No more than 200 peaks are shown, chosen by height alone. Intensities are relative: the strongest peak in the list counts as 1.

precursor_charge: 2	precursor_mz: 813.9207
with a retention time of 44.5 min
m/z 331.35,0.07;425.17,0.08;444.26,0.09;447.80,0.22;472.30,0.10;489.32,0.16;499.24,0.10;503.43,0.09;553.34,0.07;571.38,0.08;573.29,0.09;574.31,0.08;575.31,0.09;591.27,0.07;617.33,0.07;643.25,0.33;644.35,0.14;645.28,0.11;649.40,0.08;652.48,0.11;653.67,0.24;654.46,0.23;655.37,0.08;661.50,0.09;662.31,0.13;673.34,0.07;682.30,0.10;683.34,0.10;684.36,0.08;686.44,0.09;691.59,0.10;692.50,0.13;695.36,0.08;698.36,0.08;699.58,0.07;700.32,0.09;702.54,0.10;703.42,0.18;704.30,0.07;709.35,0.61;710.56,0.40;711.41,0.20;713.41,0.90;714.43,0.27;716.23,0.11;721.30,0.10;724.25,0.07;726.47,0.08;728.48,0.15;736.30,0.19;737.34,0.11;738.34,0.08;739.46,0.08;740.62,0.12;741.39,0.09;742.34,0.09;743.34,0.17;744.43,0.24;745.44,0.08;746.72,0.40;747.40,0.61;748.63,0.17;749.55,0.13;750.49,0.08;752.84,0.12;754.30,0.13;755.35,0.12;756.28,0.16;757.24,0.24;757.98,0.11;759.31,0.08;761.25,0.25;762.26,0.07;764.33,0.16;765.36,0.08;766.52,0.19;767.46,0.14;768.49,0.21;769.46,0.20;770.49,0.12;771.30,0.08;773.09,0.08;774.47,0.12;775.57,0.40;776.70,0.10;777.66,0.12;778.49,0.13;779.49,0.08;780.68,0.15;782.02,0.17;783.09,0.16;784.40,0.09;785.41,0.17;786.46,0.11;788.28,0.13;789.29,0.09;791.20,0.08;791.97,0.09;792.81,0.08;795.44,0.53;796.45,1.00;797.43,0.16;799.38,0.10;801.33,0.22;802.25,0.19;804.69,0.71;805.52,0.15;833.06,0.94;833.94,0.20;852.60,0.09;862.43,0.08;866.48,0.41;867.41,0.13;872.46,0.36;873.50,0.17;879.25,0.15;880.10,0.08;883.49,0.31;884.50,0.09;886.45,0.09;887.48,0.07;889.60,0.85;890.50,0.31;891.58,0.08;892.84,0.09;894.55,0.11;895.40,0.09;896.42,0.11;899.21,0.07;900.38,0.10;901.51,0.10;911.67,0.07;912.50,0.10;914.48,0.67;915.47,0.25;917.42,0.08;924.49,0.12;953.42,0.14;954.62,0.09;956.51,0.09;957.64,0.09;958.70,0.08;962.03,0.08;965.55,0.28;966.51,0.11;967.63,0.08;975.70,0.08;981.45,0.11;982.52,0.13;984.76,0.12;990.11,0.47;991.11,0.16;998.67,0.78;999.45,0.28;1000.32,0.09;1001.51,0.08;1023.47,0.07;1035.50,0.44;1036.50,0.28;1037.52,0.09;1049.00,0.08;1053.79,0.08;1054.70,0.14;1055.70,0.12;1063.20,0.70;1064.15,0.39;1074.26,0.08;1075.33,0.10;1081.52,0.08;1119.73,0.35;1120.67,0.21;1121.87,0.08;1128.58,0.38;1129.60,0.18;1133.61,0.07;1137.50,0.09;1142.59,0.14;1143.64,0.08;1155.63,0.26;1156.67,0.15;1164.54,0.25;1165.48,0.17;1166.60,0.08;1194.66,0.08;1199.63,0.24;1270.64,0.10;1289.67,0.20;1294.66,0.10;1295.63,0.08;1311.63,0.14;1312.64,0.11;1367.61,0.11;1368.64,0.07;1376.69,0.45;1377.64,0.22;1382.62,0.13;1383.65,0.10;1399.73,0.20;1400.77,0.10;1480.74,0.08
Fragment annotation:
| m/z | ion |
|---|---|
| 472.30 | y4 |
| 713.41 | y7 +PGS |
| 883.49 | y9 +GL |
| 982.52 | y10 +V |
| 1142.59 | y11 +C[Carbamidomethyl] |
| 1289.67 | y12 +F |
| 1376.69 | y13 +S |
| 744.43 | b6 |
| 801.33 | b7 +G |
| 914.48 | b8 +L |
| 1155.63 | b11 +PGS |
| 1367.61 | b13 +PD |
| 1480.74 | b14 +L |
| 726.47 | b6-H2O |
| 896.42 | b8-H2O |
| 617.33 | a5 |
| 804.69 | p-H2O++ |
| 714.43 | y7 isotope |
| 745.44 | b6 isotope |
| 884.50 | y9 isotope |
| 915.47 | b8 isotope |
| 1143.64 | y11 isotope |
| 1156.67 | b11 isotope |
| 1368.64 | b13 isotope |
| 1377.64 | y13 isotope |
Top hit: LHSFC[Carbamidomethyl]VGLPGSPDLK
Estimated confidence: near certain, 99%
Other possibilities: none found
Chemical formula: C73H115N19O21S | Taxon: Chlamydomonas reinhardtii | Measured neutral mass: 1625.827 Da | Residues the ladder does not order: L1-H2, P9-S11, P12-D13

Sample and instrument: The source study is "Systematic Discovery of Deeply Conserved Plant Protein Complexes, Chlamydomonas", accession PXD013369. The sample analysed here came from Chlamydomonas reinhardtii. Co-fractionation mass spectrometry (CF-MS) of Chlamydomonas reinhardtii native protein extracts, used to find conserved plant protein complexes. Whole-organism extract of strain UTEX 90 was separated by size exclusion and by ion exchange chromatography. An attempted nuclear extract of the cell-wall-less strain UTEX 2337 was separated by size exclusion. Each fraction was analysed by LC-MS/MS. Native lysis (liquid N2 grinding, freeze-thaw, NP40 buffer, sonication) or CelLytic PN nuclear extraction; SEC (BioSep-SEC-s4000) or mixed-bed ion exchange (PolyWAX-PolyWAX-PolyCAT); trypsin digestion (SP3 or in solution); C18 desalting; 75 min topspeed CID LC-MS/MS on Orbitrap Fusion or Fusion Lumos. Sample conditions: run type: fraction series; material: whole cells; fraction: 50. Peptides were generated by digestion with trypsin. Peptide fragmentation: CID. MS2 resolution: low (0.5 m/z tolerance).